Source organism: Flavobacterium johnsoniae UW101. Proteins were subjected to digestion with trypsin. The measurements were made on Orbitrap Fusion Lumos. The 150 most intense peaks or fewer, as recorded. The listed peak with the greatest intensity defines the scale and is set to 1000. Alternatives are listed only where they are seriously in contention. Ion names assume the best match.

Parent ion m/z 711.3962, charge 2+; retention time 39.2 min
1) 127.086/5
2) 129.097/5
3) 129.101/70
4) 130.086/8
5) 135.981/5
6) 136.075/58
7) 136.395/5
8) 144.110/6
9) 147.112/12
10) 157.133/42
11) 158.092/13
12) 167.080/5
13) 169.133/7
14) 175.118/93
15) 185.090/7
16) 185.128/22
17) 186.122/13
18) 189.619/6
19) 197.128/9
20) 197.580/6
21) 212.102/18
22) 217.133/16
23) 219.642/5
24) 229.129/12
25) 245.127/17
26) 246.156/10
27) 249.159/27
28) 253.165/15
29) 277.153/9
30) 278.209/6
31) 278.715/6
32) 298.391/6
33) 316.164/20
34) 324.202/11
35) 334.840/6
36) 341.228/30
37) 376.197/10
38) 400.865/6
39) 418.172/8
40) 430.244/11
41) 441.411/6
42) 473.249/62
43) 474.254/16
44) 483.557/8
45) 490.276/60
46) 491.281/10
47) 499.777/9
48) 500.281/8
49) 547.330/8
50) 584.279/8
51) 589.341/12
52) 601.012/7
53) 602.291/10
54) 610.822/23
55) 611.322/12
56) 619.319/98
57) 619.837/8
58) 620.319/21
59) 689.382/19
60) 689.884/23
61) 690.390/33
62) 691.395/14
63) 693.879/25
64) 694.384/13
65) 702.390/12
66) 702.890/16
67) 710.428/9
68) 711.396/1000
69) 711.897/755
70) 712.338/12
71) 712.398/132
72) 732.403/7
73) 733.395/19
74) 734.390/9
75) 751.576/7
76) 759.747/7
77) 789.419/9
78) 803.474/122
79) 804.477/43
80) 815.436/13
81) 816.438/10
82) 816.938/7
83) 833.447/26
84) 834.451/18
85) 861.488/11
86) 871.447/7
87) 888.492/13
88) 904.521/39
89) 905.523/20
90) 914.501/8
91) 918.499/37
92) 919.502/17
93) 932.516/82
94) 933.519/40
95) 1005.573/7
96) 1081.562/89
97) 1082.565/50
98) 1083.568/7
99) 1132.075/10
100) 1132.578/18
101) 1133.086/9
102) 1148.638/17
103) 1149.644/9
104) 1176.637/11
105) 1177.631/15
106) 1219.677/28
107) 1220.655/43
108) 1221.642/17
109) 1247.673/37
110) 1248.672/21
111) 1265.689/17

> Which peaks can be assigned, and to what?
{"711.40": "p++", "711.90": "p++ isotope", "712.40": "p++ 2nd isotope", "803.47": "y7", "619.32": "b5", "175.12": "y1", "1081.56": "y9", "932.52": "b8", "473.25": "y4-NH3", "490.28": "y4", "136.08": "imm. Y", "1082.57": "y9 isotope", "804.48": "y7 isotope", "157.13": "a2", "933.52": "b8 isotope", "904.52": "a8", "1247.67": "b11", "918.50": "y8", "690.39": "y6", "341.23": "b3", "1219.68": "a11", "833.45": "b7", "610.82": "y10-NH3++", "185.13": "b2", "620.32": "b5 isotope", "1248.67": "b11 isotope", "905.52": "a8 isotope", "316.16": "int(PFA)", "834.45": "b7 isotope", "1148.64": "a10", "245.13": "int(PF)", "919.50": "y8 isotope", "702.89": "p-H2O++ isotope", "217.13": "int(PF-CO)", "474.25": "y4-NH3 isotope", "1177.63": "b10 isotope", "691.40": "y6 isotope", "158.09": "y1-NH3", "815.44": "b7-H2O", "229.13": "y2-NH3", "702.39": "p-H2O++", "611.32": "y10-NH3++ isotope", "589.34": "y5", "324.20": "b3-NH3", "1176.64": "b10", "816.44": "b7-H2O isotope", "491.28": "y4 isotope", "246.16": "y2", "376.20": "y3-NH3", "602.29": "b5-NH3", "197.13": "int(VP)", "1149.64": "a10 isotope", "914.50": "b8-H2O", "1083.57": "y9 2nd isotope", "169.13": "int(VP-CO)", "732.40": "b6"}

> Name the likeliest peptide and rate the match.
ALRYDLTVPFAR - very high

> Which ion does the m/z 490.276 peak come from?
Ion y4 is the peak at m/z 490.276: the last 4 residues (PFAR), charge 1+.